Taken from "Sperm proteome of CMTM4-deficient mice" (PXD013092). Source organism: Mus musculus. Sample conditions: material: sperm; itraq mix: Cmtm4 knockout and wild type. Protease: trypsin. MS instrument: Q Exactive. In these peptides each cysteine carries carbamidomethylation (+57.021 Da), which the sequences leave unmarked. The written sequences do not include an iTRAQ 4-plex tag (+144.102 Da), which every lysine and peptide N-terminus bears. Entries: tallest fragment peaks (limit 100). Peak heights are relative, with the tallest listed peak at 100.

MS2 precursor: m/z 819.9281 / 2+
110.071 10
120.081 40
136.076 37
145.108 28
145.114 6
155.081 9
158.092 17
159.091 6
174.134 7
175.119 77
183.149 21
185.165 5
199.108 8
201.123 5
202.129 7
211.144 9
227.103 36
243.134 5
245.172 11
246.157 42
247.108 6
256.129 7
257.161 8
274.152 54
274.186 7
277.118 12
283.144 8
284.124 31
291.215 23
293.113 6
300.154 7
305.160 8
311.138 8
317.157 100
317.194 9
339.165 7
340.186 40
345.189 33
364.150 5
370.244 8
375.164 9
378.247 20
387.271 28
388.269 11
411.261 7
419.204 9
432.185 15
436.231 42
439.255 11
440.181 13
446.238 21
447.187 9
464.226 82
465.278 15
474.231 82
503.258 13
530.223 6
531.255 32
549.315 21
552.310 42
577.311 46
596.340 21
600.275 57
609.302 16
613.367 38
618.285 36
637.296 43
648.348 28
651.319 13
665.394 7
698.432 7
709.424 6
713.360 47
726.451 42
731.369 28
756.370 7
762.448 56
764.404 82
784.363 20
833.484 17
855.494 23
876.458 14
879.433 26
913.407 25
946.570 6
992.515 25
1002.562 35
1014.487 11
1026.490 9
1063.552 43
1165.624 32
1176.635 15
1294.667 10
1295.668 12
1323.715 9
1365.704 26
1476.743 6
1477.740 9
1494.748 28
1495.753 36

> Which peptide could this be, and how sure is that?
1) EAEYFELPELVR: 0.99

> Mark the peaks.
imm(F) 120.081 | imm(Y) 136.076 | whole tag 145.108 | y1-NH3 158.092 | y1 175.119 | a1 246.157 | y2-NH3 257.161 | b1 274.152 | y2 274.186 | a2 317.194 | internal-ELP 340.186 | b2 345.189 | internal-AEY 364.150 | y3-NH3 370.244 | y3 387.271 | internal-PELV 439.255 | internal-EYF 440.181 | a3 446.238 | b3 474.231 | y5-NH3 596.340 | a4 609.302 | y5 613.367 | b4 637.296 | y6-NH3 709.424 | y6 726.451 | a5 756.370 | b5 784.363 | y7 855.494 | b6 913.407 | y8 1002.562 | b7 1026.490 | y9 1165.624 | y10 1294.667 | y10 M+1 1295.668 | y11 1365.704

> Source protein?
BTB/POZ domain-containing protein KCTD12 (Kctd12, Q6WVG3), residues 116 to 127.

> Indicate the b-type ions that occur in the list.
b1, b2, b3, b4, b5, b6 and b7.